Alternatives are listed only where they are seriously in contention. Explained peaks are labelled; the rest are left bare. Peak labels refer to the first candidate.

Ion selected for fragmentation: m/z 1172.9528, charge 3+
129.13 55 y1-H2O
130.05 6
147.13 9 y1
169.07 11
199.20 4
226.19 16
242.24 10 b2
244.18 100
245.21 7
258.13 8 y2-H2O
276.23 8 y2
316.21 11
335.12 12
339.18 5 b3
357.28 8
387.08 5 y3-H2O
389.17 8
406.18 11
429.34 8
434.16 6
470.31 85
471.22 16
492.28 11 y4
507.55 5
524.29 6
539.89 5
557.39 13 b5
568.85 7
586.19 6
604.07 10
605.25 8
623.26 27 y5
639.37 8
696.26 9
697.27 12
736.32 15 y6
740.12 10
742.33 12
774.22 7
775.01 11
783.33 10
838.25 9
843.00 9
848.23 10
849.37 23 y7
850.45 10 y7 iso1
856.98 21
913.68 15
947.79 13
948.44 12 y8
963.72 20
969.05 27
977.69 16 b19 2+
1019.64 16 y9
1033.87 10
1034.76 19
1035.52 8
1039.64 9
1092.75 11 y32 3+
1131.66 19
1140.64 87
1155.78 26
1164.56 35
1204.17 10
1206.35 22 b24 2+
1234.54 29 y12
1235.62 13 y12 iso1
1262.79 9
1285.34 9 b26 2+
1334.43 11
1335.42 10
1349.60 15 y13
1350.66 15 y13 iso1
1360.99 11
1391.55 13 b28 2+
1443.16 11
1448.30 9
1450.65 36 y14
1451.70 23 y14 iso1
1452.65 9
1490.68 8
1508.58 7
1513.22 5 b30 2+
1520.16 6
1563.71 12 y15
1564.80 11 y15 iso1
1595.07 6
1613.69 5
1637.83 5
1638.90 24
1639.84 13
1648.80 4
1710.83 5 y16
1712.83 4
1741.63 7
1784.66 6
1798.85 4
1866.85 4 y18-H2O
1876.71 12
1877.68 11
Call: LKPAFIKPHGSVTAANSSFLTDGASAVLIMSEEK [confident, 99%]
Mods: none | Matched intensity: 32% | Cleavages seen: 17 of 33 | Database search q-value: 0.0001 | Protein: Trifunctional enzyme subunit beta, mitochondrial (XELAEV_18028316mg, A0A974HKZ7) | Residues: 288-321 | Observed mass: 3515.837 Da

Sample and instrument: Organism(s): Xenopus laevis. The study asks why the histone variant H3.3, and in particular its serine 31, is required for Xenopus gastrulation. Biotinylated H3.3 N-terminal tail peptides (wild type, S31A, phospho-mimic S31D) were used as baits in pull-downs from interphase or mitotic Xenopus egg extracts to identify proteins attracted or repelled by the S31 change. Conditions of this sample: material: egg extract; extract: biotinylated H3.3 N-terminal tail peptide pull-down, streptavidin beads. The digest was prepared with trypsin. The peptide ions were fragmented by HCD; the mass spectrometer was Orbitrap Fusion. Fragment tolerance: 0.5 m/z.